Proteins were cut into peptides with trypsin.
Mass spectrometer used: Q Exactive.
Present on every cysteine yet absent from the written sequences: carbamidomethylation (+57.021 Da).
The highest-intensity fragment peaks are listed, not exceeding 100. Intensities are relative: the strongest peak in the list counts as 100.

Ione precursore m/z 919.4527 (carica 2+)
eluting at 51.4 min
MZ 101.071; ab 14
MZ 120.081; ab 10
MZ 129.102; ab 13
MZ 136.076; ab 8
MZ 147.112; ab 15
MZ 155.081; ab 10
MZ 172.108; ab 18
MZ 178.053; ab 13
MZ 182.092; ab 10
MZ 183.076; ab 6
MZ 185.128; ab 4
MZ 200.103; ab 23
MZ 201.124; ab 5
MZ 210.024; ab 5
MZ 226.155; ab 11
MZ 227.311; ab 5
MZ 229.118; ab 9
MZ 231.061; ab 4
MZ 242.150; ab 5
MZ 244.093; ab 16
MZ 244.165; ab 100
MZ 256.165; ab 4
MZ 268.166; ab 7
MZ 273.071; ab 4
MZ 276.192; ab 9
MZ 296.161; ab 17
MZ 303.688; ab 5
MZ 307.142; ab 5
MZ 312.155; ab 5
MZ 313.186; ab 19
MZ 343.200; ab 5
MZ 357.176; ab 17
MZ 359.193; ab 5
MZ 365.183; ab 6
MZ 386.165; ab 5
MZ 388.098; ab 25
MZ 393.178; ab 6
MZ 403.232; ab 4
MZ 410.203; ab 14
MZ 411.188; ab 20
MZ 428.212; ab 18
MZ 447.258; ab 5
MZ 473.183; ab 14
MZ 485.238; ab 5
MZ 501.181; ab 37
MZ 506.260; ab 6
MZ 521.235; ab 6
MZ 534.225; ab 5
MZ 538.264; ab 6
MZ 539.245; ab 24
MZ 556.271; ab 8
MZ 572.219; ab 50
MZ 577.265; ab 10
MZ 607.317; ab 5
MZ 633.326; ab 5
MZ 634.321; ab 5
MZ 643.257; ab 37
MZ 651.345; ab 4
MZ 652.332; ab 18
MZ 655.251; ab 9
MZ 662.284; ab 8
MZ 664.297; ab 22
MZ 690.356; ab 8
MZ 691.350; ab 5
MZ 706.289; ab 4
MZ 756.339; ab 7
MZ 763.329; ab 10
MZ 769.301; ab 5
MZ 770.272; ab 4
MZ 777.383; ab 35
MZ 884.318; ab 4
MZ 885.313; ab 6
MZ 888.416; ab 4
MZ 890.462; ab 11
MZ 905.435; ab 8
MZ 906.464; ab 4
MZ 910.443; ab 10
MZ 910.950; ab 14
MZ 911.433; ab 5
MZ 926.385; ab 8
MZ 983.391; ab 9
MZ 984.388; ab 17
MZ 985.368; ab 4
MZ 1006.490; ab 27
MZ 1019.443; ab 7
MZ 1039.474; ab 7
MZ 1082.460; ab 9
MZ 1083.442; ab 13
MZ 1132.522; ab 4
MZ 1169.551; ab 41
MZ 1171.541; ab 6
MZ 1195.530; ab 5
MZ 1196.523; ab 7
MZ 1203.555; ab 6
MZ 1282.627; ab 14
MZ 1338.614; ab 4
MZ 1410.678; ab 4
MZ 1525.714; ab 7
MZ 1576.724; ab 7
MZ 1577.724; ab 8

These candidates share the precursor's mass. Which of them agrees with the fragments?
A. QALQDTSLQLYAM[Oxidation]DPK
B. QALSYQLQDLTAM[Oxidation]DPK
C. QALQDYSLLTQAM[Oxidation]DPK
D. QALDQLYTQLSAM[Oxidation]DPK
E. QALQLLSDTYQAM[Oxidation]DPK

Answer: D
Tally of matched b and y ions: 9 for A, 8 for B, 9 for C, 16 for D and 7 for E.

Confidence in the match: 0.99
Peak labels: [(244.165, "y(2)"), (1169.551, "y(10)"), (777.383, "y(7)"), (1006.490, "y(9)"), (539.245, "b(5)-NH3"), (200.103, "b(2)"), (664.297, "y(6)"), (411.188, "b(4)-NH3"), (313.186, "b(3)"), (172.108, "a(2)"), (652.332, "b(6)-NH3"), (428.212, "b(4)"), (357.176, "int. LDQ"), (296.161, "b(3)-NH3"), (244.093, "int. DQ"), (147.112, "y(1)"), (101.071, "a(1)"), (410.203, "b(4)-H2O"), (1282.627, "y(11)"), (910.950, "p-NH3 2+"), (129.102, "y(1)-H2O"), (226.155, "y(2)-H2O"), (577.265, "y(5)"), (182.092, "b(2)-H2O"), (910.443, "p-H2O 2+"), (229.118, "int. LD"), (556.271, "b(5)"), (136.076, "immonium Y"), (1577.724, "b(14)-NH3"), (905.435, "y(8)"), (1525.714, "y(13)"), (1576.724, "b(14)-H2O"), (538.264, "b(5)-H2O"), (393.178, "int. YTQ"), (506.260, "int. QLYT"), (183.076, "b(2)-NH3"), (242.150, "int. QL"), (359.193, "y(3)"), (343.200, "int. TQL"), (201.124, "int. LS"), (651.345, "b(6)-H2O"), (185.128, "int. AL"), (888.416, "y(8)-NH3"), (1410.678, "y(12)")]